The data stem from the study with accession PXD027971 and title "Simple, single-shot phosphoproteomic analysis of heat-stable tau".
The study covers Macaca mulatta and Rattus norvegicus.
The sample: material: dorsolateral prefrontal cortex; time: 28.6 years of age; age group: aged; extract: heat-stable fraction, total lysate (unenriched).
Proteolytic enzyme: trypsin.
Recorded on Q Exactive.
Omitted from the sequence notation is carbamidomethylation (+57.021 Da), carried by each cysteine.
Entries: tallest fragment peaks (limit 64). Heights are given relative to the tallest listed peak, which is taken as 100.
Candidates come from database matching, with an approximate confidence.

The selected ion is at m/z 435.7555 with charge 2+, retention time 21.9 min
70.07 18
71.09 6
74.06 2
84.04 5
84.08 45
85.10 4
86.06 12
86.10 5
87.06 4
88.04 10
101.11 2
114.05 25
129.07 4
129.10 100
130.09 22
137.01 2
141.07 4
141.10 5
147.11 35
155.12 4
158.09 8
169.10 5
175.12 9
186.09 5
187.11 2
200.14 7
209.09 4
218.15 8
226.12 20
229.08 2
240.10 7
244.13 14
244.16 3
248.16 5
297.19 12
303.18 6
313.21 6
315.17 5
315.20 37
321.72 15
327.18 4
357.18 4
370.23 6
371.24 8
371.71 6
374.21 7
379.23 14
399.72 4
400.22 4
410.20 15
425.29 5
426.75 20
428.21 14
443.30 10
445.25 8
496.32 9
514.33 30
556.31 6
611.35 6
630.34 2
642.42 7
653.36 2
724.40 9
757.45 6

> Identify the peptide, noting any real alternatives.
{"[Acetyl]-ADKAKPAK": "firm"}

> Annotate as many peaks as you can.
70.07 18 immonium P
71.09 6 unassigned
74.06 2 unassigned
84.04 5 unassigned
84.08 45 immonium K-NH3
85.10 4 unassigned
86.06 12 a1
86.10 5 unassigned
87.06 4 unassigned
88.04 10 immonium D
101.11 2 immonium K
114.05 25 b1
129.07 4 unassigned
129.10 100 y1-H2O
130.09 22 y1-NH3
137.01 2 unassigned
141.07 4 unassigned
141.10 5 int PA-CO
147.11 35 y1
155.12 4 unassigned
158.09 8 unassigned
169.10 5 int PA
175.12 9 unassigned
186.09 5 unassigned
187.11 2 unassigned
200.14 7 y2-H2O
209.09 4 unassigned
218.15 8 y2
226.12 20 unassigned
229.08 2 b2
240.10 7 unassigned
244.13 14 int DK
244.16 3 unassigned
248.16 5 unassigned
297.19 12 y3-H2O
303.18 6 unassigned
313.21 6 y6-NH3(2+)
315.17 5 int DKA
315.20 37 y3
321.72 15 y6(2+)
327.18 4 b6(2+)
357.18 4 b3
370.23 6 y7-H2O(2+)
371.24 8 unassigned
371.71 6 unassigned
374.21 7 unassigned
379.23 14 y7(2+)
399.72 4 unassigned
400.22 4 unassigned
410.20 15 b4-H2O
425.29 5 y4-H2O
426.75 20 p-H2O(2+)
428.21 14 b4
443.30 10 y4
445.25 8 unassigned
496.32 9 unassigned
514.33 30 y5
556.31 6 b5
611.35 6 unassigned
630.34 2 unassigned
642.42 7 y6
653.36 2 b6
724.40 9 b7
757.45 6 y7

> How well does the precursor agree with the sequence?
-0.7 ppm, based on a calculated m/z of 435.7558.

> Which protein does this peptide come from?
Tubulin polymerization-promoting protein (TPPP, F6YD17, Macaca mulatta), residues 2 to 9 (not unique: other genes encoding it, 1).

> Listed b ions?
b1, b2, b3, b4, b5, b6 and b7.

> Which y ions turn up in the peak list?
y1, y2, y3, y4, y5, y6 and y7.